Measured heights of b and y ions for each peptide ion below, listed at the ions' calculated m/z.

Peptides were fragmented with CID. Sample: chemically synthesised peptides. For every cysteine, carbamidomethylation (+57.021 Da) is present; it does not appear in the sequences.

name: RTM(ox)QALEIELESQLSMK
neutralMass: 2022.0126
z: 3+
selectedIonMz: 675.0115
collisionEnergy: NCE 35
mz_values: [278.15, 347.18, 359.19, 365.19, 405.19, 411.70, 423.71, 468.25, 478.27, 480.25, 532.77, 533.25, 544.77, 589.31, 601.32, 604.29, 606.33, 653.83, 665.84, 693.36, 709.35, 710.37, 717.37, 745.89, 773.38, 809.92, 822.40, 829.92, 846.41, 873.44, 883.44, 933.96, 935.49, 938.96, 959.50, 1064.53, 1088.54, 1177.61, 1201.62]
intensity_values: [13, 5, 1, 32, 2, 2, 4, 8, 20, 13, 1, 2, 40, 6, 39, 4, 12, 20, 75, 25, 15, 1, 4, 2, 30, 2, 27, 100, 12, 53, 1, 2, 20, 33, 7, 4, 8, 2, 1]
assignment: ["y2", "y6 2+", "b6 2+", "y3", "b3", "y7 2+", "b7 2+", "y8 2+", "y4", "b8 2+", "y9 2+", "b4", "b9 2+", "y10 2+", "b10 2+", "b5", "y5", "y11 2+", "b11 2+", "y6", "b12 2+", "y12 2+", "b6", "y13 2+", "b13 2+", "y14 2+", "y7", "b14 2+", "b7", "b15 2+", "y15 2+", "y16 2+", "y8", "b16 2+", "b8", "y9", "b9", "y10", "b10"]

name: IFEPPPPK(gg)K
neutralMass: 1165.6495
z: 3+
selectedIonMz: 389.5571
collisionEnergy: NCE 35
mz_values: [147.11, 195.13, 243.66, 261.16, 292.18, 340.71, 389.25, 390.20, 453.76, 486.30, 487.26, 510.78, 527.29, 583.36, 584.31, 680.41, 681.36, 777.46, 778.41]
intensity_values: [16, 6, 3, 75, 37, 43, 6, 2, 29, 100, 59, 7, 38, 41, 62, 8, 5, 2, 4]
assignment: ["y1", "y2 2+", "y3 2+", "b2", "y4 2+", "y5 2+", "y2", "b3", "y7 2+", "y3", "b4", "b8 2+", "y8 2+", "y4", "b5", "y5", "b6", "y6", "b7"]

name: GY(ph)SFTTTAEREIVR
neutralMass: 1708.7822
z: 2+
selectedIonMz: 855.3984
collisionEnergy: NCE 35
mz_values: [274.19, 301.06, 387.27, 388.09, 436.75, 487.27, 516.31, 535.16, 537.80, 588.32, 597.74, 636.21, 661.86, 672.42, 705.37, 718.81, 737.25, 768.34, 801.46, 826.89, 838.30, 872.49, 909.34, 973.54, 1038.38, 1074.59, 1175.64, 1194.48, 1322.71, 1323.53, 1409.74, 1436.61, 1535.68]
intensity_values: [14, 9, 40, 18, 10, 40, 43, 4, 100, 100, 4, 9, 82, 74, 59, 6, 7, 3, 43, 30, 39, 41, 3, 36, 8, 14, 4, 21, 2, 46, 6, 47, 91]
assignment: ["y2", "b2", "y3", "b3", "y7 2+", "y8 2+", "y4", "b4", "y9 2+", "y10 2+", "b10 2+", "b5", "y11 2+", "y5", "y12 2+", "b12 2+", "b6", "b13 2+", "y6", "y13 2+", "b7", "y7", "b8", "y8", "b9", "y9", "y10", "b10", "y11", "b11", "y12", "b12", "b13"]

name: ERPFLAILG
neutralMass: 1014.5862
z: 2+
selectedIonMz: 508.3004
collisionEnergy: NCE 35
mz_values: [189.12, 302.21, 357.70, 373.24, 414.24, 470.78, 486.33, 643.36, 714.39, 730.45, 827.48]
intensity_values: [8, 2, 1, 5, 26, 100, 7, 3, 5, 2, 37]
assignment: ["y2", "y3", "b6 2+", "y4", "b7 2+", "b8 2+", "y5", "b5", "b6", "y7", "b7"]

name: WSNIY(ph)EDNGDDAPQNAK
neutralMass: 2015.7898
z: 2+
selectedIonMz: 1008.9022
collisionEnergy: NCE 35
mz_values: [332.19, 388.16, 429.70, 460.25, 501.25, 557.30, 628.34, 743.37, 744.28, 758.78, 815.33, 858.40, 872.35, 873.32, 915.42, 988.34, 1029.46, 1102.39, 1144.49, 1159.41, 1273.53, 1274.44, 1389.46, 1460.50, 1516.56, 1629.64, 1685.61, 1799.65, 1830.72, 1870.69]
intensity_values: [7, 6, 2, 3, 9, 100, 52, 27, 34, 1, 2, 16, 18, 23, 39, 25, 35, 12, 43, 3, 50, 40, 35, 37, 49, 11, 4, 4, 2, 7]
assignment: ["y3", "b3", "y8 2+", "y4", "b4", "y5", "y6", "y7", "b5", "y13 2+", "y14 2+", "y8", "y15 2+", "b6", "y9", "b7", "y10", "b8", "y11", "b9", "y12", "b10", "b11", "b12", "y13", "y14", "b14", "b15", "y16", "b16"]

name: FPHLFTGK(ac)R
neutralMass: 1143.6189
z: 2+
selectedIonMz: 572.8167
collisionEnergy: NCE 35
mz_values: [382.19, 402.25, 450.76, 495.27, 499.28, 503.29, 650.36, 763.45, 900.51]
intensity_values: [1, 1, 100, 2, 2, 2, 13, 4, 3]
assignment: ["b3", "y3", "y7 2+", "b4", "y8 2+", "y4", "y5", "y6", "y7"]

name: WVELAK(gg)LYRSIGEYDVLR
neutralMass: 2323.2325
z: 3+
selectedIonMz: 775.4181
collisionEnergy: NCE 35
mz_values: [286.15, 288.20, 387.27, 397.71, 415.20, 482.76, 502.30, 526.27, 528.28, 599.32, 604.33, 637.36, 665.36, 680.87, 685.86, 737.41, 742.40, 765.92, 794.40, 830.45, 841.46, 851.43, 863.47, 898.99, 911.98, 954.54, 955.53, 964.51, 969.49, 1019.03, 1020.05, 1051.54, 1069.58, 1075.57, 1117.60]
intensity_values: [9, 4, 7, 2, 10, 2, 8, 1, 6, 6, 15, 21, 11, 13, 21, 88, 19, 6, 9, 13, 5, 100, 16, 36, 4, 9, 38, 6, 7, 1, 63, 16, 11, 7, 5]
assignment: ["b2", "y2", "y3", "y6 2+", "b3", "y8 2+", "y4", "y9 2+", "b4", "b5", "y10 2+", "b9 2+", "y5", "b10 2+", "y11 2+", "b11 2+", "y12 2+", "b12 2+", "y6", "b13 2+", "b6", "y7", "y13 2+", "y14 2+", "b14 2+", "b7", "y15 2+", "y8", "b15 2+", "b16 2+", "y16 2+", "y9", "y17 2+", "b17 2+", "b8"]